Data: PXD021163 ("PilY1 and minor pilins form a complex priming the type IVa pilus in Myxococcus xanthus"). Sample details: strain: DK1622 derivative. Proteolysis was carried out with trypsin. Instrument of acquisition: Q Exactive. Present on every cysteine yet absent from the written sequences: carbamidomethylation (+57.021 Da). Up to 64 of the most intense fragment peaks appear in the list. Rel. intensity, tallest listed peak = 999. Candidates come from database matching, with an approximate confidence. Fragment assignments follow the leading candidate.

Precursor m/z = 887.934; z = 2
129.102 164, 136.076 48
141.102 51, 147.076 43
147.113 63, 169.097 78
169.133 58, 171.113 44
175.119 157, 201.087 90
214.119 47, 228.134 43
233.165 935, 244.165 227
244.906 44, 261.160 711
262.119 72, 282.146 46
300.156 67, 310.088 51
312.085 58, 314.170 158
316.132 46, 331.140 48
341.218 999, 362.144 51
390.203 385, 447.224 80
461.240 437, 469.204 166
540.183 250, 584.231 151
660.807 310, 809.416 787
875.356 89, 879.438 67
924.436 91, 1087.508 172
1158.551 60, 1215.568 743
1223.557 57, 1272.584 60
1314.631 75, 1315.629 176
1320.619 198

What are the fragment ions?
y1-H2O+	129.102
imm Y	136.076
y1+	147.113
int AV	171.113
int EA	201.087
int AVG	228.134
a2+	233.165
y2+	244.165
b2+	261.160
int EAV-H2O	282.146
int EAV	300.156
int IEA	314.170
y3+	341.218
b3+	390.203
b4+	461.240
int PNQE	469.204
y7+	809.416
y8+	924.436
y9+	1087.508
y10+	1158.551
y11+	1215.568
y12+	1314.631

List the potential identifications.
FIEAVGAYDPNQEPPK
Confidence: very high, 99%
Could also be: none close